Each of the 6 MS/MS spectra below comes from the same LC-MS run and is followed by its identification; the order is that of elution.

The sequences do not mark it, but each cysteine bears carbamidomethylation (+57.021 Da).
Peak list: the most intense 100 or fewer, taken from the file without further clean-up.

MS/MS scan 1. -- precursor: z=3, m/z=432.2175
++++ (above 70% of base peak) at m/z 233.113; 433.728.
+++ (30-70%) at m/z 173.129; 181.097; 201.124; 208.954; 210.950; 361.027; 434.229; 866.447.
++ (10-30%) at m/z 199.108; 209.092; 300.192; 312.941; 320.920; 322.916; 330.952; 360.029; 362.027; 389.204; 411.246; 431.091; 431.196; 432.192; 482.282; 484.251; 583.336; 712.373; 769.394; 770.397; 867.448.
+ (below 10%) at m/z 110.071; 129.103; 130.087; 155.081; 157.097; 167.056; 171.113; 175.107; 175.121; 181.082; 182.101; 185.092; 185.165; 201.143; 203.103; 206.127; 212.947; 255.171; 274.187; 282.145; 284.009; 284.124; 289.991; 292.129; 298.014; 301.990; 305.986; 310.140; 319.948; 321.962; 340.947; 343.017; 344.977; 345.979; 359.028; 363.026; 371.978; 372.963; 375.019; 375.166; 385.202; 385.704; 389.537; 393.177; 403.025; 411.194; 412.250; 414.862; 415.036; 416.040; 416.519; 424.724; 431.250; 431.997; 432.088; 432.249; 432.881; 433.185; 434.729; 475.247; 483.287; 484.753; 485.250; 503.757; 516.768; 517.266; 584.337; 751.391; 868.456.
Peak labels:
- 175.121: y1 +R
- 274.187: y2 +V
- 411.246: y3 +H
- 206.127: y3^2
- 482.282: y4 +A
- 583.336: y5 +T
- 712.373: y6 +E
- 769.394: y7 +G
- 385.202: y7^2
- 866.447: y8 +P
- 484.251: y9^2 +T
- 389.204: y11^3 +PT
- 751.391: y7-18
- 424.724: y8-18^2
- 475.247: y9-18^2
- 209.092: b2-18
- 310.140: b3-18
- 199.108: a2
- 284.124: int PGE
- 110.071: imm H
- 385.704: y7^2 13C
- 389.537: y11^3 13C
- 412.250: y3 13C
- 483.287: y4 13C
- 484.753: y9^2 13C
- 485.250: y9^2 13C2
- 584.337: y5 13C
- 770.397: y7 13C
- 867.448: y8 13C
- 868.456: y8 13C2
Proposed peptides:
* (ac)-SPTTPGETAHVR (very high)
Calculated mass: 1293.6313 Da; From protein: Carboxypeptidase A2 (CPA2, P48052); Position in protein: 57-68; Species: Homo sapiens; Precursor neutral mass: 1293.631 Da

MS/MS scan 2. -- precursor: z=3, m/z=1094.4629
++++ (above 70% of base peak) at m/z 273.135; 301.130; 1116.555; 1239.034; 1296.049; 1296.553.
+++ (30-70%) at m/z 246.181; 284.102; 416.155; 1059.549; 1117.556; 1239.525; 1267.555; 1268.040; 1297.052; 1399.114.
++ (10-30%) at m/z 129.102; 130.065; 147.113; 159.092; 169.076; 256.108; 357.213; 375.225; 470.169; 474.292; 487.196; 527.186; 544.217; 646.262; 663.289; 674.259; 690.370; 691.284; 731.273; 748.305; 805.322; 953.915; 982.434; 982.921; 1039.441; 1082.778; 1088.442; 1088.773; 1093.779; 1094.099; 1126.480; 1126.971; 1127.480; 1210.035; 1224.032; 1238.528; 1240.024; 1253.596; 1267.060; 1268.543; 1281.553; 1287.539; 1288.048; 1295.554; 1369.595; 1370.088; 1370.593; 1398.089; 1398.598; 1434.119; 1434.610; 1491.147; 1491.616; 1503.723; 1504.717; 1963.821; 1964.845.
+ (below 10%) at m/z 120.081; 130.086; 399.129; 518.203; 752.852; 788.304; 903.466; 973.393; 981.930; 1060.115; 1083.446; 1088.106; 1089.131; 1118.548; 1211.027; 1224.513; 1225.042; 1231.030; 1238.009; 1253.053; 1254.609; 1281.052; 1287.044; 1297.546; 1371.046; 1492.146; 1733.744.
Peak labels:
- 147.113: y1 +K
- 246.181: y2 +V
- 375.225: y3 +E
- 474.292: y4 +V
- 690.370: y6 +SE
- 1059.549: y10
- 1116.555: y11 +G
- 1253.596: y12 +H
- 1503.723: y14 +SY
- 981.930: y18^2
- 1039.441: y19^2 +N(deam)
- 1126.480: y21^2 +SS
- 1239.034: y24^2 +PGA
- 1267.555: y25^2 +G
- 1296.049: y26^2 +G
- 1369.595: y27^2 +F
- 1398.089: y28^2 +G
- 1491.147: y30^2 +DA
- 301.130: b2 +NW
- 416.155: b3 +D
- 487.196: b4 +A
- 544.217: b5 +G
- 691.284: b6 +F
- 748.305: b7 +G
- 805.322: b8 +G
- 129.102: y1-18
- 130.086: y1-17
- 357.213: y3-18
- 1287.044: y26-18^2
- 284.102: b2-17
- 399.129: b3-17
- 470.169: b4-17
- 527.186: b5-17
- 674.259: b6-17
- 731.273: b7-17
- 788.304: b8-17
- 273.135: a2
- 663.289: a6
- 1088.442: parent-18^3
- 120.081: imm F
- 159.092: imm W
- 1088.773: parent-18^3 13C
- 1117.556: y11 13C
- 1239.525: y24^2 13C
- 1240.024: y24^2 13C2
- 1254.609: y12 13C
- 1287.539: y26-18^2 13C
- 1288.048: y26-18^2 13C2
- 1296.553: y26^2 13C
- 1297.052: y26^2 13C2
- 1297.546: y26^2 13C3
- 1370.088: y27^2 13C
- 1370.593: y27^2 13C2
- 1398.598: y28^2 13C
- 1504.717: y14 13C
Proposed peptides:
* NWDAGFGGPGASSN(deam)PCSDSYHGPSANSEVEVK (very high)
Calculated mass: 3280.3640 Da; From protein: Carboxypeptidase A2 (CPA2, P48052); Position in protein: 256-287; Species: Homo sapiens; Precursor neutral mass: 3280.367 Da

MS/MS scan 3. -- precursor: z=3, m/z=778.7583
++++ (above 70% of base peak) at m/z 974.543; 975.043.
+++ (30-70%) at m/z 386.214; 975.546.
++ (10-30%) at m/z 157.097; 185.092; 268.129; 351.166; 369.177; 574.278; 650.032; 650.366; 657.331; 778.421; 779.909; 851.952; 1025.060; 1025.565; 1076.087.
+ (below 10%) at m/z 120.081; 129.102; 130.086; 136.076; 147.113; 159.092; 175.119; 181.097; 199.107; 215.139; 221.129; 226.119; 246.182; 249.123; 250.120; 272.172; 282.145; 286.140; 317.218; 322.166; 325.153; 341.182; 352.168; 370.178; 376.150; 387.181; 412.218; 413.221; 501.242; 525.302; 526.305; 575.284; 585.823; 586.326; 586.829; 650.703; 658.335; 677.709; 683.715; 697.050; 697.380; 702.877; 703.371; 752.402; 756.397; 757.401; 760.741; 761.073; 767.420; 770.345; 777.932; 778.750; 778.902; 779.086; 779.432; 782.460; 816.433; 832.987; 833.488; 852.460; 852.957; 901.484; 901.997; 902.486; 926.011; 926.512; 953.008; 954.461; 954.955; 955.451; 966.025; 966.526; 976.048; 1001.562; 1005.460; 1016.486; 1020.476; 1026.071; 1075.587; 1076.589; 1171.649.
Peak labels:
- 147.113: y1 +K
- 246.182: y2 +V
- 317.218: y3 +A
- 782.460: y14^2
- 832.987: y15^2 +T
- 926.011: y17^2 +GE
- 974.543: y18^2 +P
- 1025.060: y19^2 +T
- 683.715: y19^3
- 1075.587: y20^2 +T
- 185.092: b2 +SP
- 286.140: b3 +T
- 129.102: y1-18
- 130.086: y1-17
- 966.025: y18-17^2
- 268.129: b3-18
- 369.177: b4-18
- 157.097: a2
- 120.081: imm F
- 370.178: b4-18 13C
- 833.488: y15^2 13C
- 926.512: y17^2 13C
- 966.526: y18-17^2 13C
- 975.043: y18^2 13C
- 975.546: y18^2 13C2
- 976.048: y18^2 13C3
- 1025.565: y19^2 13C
- 1026.071: y19^2 13C2
- 1076.087: y20^2 13C
- 1076.589: y20^2 13C2
Proposed peptides:
* SPTTPGETAHVRVPFVNVQAVK (high)
Calculated mass: 2333.2492 Da; From protein: Carboxypeptidase A2 (CPA2, P48052); Position in protein: 57-78; Species: Homo sapiens; Precursor neutral mass: 2333.253 Da

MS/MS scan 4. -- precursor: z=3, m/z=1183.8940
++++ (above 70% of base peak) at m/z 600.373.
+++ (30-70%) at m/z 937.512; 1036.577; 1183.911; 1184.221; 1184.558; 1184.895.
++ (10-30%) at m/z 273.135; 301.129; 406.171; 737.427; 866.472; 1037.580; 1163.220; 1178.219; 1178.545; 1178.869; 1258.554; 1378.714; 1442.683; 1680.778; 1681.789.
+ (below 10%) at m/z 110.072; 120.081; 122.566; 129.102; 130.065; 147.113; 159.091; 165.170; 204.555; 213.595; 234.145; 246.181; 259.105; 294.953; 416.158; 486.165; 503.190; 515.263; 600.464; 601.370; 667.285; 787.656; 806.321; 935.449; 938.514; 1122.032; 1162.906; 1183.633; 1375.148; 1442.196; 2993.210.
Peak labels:
- 147.113: y1 +K
- 234.145: y2 +S
- 600.373: y6
- 737.427: y7 +H
- 866.472: y8 +E
- 937.512: y9 +A
- 1036.577: y10 +V
- 1378.714: y13 +DNL
- 935.449: y17^2
- 1442.196: y26^2
- 259.105: b3 +SGN
- 406.171: b4 +F
- 667.285: b6 +NF
- 1680.778: b15
- 129.102: y1-18
- 503.190: b5-17
- 1178.219: parent-17^3
- 273.135: int YH-28
- 301.129: int YH
- 515.263: int YHTL
- 110.072: imm H
- 120.081: imm F
- 938.514: y9 13C
- 1037.580: y10 13C
- 1178.545: parent-17^3 13C
- 1681.789: b15 13C
Proposed peptides:
* SGNFNFGAYHTLEEISQEM(ox)DNLVAEHPGLVSK (high)
Calculated mass: 3548.6518 Da; From protein: Carboxypeptidase A2 (CPA2, P48052); Position in protein: 115-146; Species: Homo sapiens; Precursor neutral mass: 3548.660 Da

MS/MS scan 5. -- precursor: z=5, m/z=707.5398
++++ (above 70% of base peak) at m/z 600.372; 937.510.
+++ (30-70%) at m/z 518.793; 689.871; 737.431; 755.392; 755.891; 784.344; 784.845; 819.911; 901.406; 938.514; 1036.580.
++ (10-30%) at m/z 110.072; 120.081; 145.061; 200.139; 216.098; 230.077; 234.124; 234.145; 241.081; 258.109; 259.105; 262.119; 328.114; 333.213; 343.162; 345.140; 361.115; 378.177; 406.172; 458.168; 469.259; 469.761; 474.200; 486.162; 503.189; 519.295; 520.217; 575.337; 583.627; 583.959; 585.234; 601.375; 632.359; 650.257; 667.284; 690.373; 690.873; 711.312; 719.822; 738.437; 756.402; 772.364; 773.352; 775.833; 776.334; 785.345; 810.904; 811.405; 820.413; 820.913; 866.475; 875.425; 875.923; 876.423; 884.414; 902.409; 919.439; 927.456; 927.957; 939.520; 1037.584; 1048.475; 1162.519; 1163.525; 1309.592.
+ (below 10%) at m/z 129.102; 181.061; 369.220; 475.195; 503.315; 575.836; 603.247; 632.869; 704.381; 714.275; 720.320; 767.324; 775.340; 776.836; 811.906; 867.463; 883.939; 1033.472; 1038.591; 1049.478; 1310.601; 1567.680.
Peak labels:
- 234.145: y2 +SK
- 333.213: y3 +V
- 503.315: y5 +GL
- 600.372: y6 +P
- 737.431: y7 +H
- 369.220: y7^2
- 866.475: y8 +E
- 937.510: y9 +A
- 469.259: y9^2
- 1036.580: y10 +V
- 518.793: y10^2
- 575.337: y11^2 +L
- 632.359: y12^2 +N
- 689.871: y13^2 +D
- 755.392: y14^2 +M
- 819.911: y15^2 +E
- 883.939: y16^2 +Q
- 927.456: y17^2 +S
- 145.061: b2 +SG
- 259.105: b3 +N
- 406.172: b4 +F
- 520.217: b5 +N
- 667.284: b6 +F
- 1309.592: b12
- 719.822: b13^2 +E
- 1567.680: b14 +E
- 784.344: b14^2
- 129.102: y1-18
- 810.904: y15-18^2
- 875.425: y16-17^2
- 503.189: b5-17
- 650.257: b6-17
- 711.312: b13-17^2
- 775.340: b14-18^2
- 775.833: b14-17^2
- 378.177: a4
- 216.098: int SQ
- 230.077: int DN
- 234.124: int NF-28
- 258.109: int QE
- 262.119: int NF
- 343.162: int DNL
- 345.140: int SQE
- 361.115: int MDN
- 474.200: int MDNL
- 110.072: imm H
- 120.081: imm F
- 469.761: y9^2 13C
- 519.295: y10^2 13C
- 575.836: y11^2 13C
- 601.375: y6 13C
- 690.373: y13^2 13C
- 690.873: y13^2 13C2
- 720.320: b13^2 13C
- 738.437: y7 13C
- 755.891: y14^2 13C
- 776.334: b14-17^2 13C
- 776.836: b14-17^2 13C2
- 784.845: b14^2 13C
- 785.345: b14^2 13C2
- 811.405: y15-18^2 13C
- 811.906: y15-18^2 13C2
- 820.413: y15^2 13C
- 820.913: y15^2 13C2
- 875.923: y16-17^2 13C
- 876.423: y16-17^2 13C2
- 927.957: y17^2 13C
- 938.514: y9 13C
- 939.520: y9 13C2
- 1037.584: y10 13C
- 1038.591: y10 13C2
- 1310.601: b12 13C
Proposed peptides:
* SGNFNFGAYHTLEEISQEMDNLVAEHPGLVSK (very high)
Calculated mass: 3532.6569 Da; From protein: Carboxypeptidase A2 (CPA2, P48052); Position in protein: 115-146; Species: Homo sapiens; Precursor neutral mass: 3532.663 Da

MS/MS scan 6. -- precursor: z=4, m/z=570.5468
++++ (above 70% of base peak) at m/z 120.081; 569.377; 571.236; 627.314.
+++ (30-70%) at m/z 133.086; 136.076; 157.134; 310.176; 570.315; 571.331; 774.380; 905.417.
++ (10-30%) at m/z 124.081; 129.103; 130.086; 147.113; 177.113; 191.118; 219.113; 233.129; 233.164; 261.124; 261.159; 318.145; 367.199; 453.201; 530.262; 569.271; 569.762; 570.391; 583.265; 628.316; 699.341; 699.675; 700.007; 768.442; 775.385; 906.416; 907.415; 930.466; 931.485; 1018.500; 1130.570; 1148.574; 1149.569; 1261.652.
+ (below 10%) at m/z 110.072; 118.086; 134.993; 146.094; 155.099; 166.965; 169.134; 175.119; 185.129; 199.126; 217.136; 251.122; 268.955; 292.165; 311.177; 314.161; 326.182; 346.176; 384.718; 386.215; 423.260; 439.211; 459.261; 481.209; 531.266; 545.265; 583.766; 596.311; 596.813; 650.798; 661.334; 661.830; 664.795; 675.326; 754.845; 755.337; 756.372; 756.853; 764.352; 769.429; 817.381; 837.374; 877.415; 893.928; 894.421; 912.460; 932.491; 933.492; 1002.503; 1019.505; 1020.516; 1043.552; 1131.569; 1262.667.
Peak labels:
- 147.113: y1 +K
- 310.176: y2 +Y
- 367.199: y3 +G
- 530.262: y4 +Y
- 627.314: y5 +P
- 314.161: y5^2
- 774.380: y6 +F
- 905.417: y7 +M
- 1018.500: y8 +L
- 219.113: b2 +AF
- 1020.516: b9
- 1148.574: b10 +Q
- 1261.652: b11 +L
- 129.103: y1-18
- 130.086: y1-17
- 292.165: y2-18
- 1002.503: b9-18
- 1130.570: b10-18
- 191.118: a2
- 233.129: int PY-28
- 233.164: int FI-28
- 261.124: int PY
- 261.159: int FI
- 318.145: int PYG
- 481.209: int PYGY
- 110.072: imm H
- 120.081: imm F
- 136.076: imm Y
- 311.177: y2 13C
- 628.316: y5 13C
- 775.385: y6 13C
- 906.416: y7 13C
- 907.415: y7 13C2
- 1019.505: y8 13C
- 1131.569: b10-18 13C
- 1149.569: b10 13C
Proposed peptides:
* AFITLHSYSQLLMFPYGYK (very high)
Calculated mass: 2278.1496 Da; From protein: Carboxypeptidase A2 (CPA2, P48052); Position in protein: 301-319; Species: Homo sapiens; Precursor neutral mass: 2278.158 Da

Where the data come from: The sample originates from Homo sapiens. Enzyme used for proteolysis: trypsin. Fragmentation | HCD.